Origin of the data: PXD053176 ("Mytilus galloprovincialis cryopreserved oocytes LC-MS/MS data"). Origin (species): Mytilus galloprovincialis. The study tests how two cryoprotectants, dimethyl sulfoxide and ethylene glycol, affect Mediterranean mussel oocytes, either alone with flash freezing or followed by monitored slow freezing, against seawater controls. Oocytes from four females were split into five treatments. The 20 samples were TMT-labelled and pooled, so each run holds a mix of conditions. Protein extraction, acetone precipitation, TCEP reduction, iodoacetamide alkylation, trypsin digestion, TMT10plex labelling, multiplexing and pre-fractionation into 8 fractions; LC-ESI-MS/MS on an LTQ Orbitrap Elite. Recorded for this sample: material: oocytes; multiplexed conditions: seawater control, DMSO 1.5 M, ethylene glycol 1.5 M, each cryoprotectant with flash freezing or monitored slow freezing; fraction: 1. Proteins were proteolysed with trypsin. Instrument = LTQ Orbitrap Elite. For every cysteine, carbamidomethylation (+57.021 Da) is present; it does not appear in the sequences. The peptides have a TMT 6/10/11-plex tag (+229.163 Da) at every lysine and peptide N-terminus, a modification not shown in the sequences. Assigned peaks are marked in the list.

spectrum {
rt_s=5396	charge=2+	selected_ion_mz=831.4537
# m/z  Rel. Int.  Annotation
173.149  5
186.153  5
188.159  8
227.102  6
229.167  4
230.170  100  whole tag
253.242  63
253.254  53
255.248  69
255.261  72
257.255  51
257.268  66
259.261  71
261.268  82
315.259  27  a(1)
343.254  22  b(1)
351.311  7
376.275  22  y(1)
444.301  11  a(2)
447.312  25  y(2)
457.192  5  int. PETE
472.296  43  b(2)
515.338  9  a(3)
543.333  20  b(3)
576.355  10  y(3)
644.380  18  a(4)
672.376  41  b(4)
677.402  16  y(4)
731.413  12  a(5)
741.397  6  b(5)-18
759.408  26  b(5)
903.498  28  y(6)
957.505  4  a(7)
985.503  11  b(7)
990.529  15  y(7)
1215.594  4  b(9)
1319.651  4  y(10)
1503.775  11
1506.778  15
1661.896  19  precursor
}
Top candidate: LEAESPETEAK
ID confidence: high, 99%
Formula: C66[13C]8H122N14[15N]2O26; Monoisotopic mass: 1660.8925 Da; Order not shown by the fragments: P6-E7